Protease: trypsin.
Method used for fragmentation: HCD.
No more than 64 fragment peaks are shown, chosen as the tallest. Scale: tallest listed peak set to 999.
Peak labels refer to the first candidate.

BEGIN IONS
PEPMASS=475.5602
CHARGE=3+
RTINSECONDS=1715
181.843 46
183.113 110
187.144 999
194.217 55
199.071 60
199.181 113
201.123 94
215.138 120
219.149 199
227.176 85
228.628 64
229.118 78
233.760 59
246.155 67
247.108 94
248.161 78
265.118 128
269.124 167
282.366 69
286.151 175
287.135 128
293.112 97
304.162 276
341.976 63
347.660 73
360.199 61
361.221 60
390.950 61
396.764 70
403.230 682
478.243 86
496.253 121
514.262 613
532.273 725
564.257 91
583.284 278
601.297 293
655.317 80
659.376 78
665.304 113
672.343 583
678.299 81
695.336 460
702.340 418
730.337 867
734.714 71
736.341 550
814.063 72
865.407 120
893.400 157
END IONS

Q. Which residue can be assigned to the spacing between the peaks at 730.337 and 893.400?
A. The separation is 163.063, consistent with tyrosine (Y) at residue mass 163.063.

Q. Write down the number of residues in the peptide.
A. A total of 11 residues.

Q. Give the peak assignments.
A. y2 = 304.162; y3 = 403.230; y4 = 532.273; y5 = 695.336; b2 = 286.151; b4 = 514.262; b5 = 601.297; b6 = 730.337; b7 = 893.400; y2-NH3 = 287.135; b2-NH3 = 269.124; b4-H2O = 496.253; b5-H2O = 583.284; a6 = 702.340; a7 = 865.407; ID-CO internal = 201.123; ID internal = 229.118; EY-CO internal = 265.118; EY internal = 293.112

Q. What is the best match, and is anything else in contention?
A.
  ERIDSEYEVER | 99%

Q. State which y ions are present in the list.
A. y2, y3, y4 and y5.

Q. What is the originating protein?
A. Helix-turn-helix protein, CopG family (CT0820, Q8KE70), residues 83 to 93.